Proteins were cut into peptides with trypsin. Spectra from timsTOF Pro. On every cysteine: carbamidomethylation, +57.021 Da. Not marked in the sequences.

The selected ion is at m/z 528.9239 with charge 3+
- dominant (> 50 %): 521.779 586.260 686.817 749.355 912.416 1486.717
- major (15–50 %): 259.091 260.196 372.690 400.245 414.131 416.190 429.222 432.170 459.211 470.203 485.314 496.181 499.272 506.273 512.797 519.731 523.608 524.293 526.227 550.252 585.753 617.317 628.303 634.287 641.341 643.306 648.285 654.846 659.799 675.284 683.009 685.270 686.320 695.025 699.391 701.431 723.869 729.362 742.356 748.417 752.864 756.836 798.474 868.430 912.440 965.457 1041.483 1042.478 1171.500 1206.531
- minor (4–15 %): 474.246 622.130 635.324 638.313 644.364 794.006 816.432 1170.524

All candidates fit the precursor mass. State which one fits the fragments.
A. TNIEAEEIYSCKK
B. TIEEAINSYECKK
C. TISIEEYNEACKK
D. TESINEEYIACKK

Candidate C: TISIEEYNEACKK. b and y ions with a match: 1 for A, 2 for B, 8 for C and 2 for D.

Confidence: almost certain, 99%
Peak assignments: y(4) at 506.27 | y(5) at 635.32 | y(6) at 749.36 | y(7) at 912.42 | y(8) at 1041.48 | y(9) at 1170.52 | y(9)++ at 585.75 | y(12)++ at 742.36 | y(5)-H2O at 617.32